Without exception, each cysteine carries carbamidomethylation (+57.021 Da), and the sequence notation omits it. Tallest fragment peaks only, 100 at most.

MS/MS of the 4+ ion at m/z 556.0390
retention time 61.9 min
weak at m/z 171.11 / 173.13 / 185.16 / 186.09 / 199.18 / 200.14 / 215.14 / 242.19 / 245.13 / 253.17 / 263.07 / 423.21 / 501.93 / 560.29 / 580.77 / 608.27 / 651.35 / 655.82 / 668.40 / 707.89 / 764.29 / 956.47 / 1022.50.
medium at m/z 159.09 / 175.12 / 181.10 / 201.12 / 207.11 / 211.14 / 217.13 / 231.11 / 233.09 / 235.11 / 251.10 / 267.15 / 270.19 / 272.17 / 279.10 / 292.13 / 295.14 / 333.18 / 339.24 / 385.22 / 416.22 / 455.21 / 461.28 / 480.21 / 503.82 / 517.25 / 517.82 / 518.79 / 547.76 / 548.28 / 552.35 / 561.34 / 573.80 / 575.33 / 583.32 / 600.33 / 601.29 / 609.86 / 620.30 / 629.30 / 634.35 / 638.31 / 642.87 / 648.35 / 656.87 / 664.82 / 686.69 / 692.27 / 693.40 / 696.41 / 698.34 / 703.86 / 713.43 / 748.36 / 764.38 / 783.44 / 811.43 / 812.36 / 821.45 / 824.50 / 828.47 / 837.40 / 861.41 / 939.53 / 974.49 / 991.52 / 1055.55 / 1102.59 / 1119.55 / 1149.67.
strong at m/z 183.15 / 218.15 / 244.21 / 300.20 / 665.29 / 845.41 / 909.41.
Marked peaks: 909.41 is y8 | 665.29 is y6 | 218.15 is y2 | 845.41 is y8-CH4SO | 455.21 is y8^2+ | 601.29 is y6-CH4SO | 656.87 is b11^2+ | 812.36 is y7 | 251.10 is a2 | 974.49 is b8 | 861.41 is b7 | 748.36 is y7-CH4SO | 279.10 is b2 | 648.35 is y17^3+ | 686.69 is y18^3+ | 339.24 is LKP internal | 480.21 is y4 | 600.33 is b10^2+ | 1102.59 is b9 | 1119.55 is y10 | 385.22 is DLR internal | 201.12 is y2-NH3 | 1055.55 is y10-CH4SO | 692.27 is PFGQM[Oxidation]D internal | 548.28 is b4 | 333.18 is y3 | 416.22 is y4-CH4SO | 423.21 is y8-CH4SO^2+ | 608.27 is y5 | 200.14 is y2-H2O | 1022.50 is y9
Top candidate: YDLRPSELKPLPFGQM[Oxidation]DAK [99%]
Calculated mass: 2220.1249 Da | Mass error: +0.9 ppm | Explained intensity: 39% | Bond coverage: 14 of 18 | Protein: Phospholipase B-like (EHI_118820, C4LYN0) | Position in protein: 477-495

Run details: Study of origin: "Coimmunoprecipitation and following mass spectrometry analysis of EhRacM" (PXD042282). Taxonomy: Entamoeba histolytica HM-1:IMSS. The sample: strain: HM-1:IMSS; material: trophozoites; genotype: empty vector (pEhEx-HA mock); treatment: DSP crosslinking; medium: BIS medium; extract: anti-HA co-immunoprecipitation eluate. Cleaved with trypsin. The mass spectrometer was Orbitrap Fusion Lumos.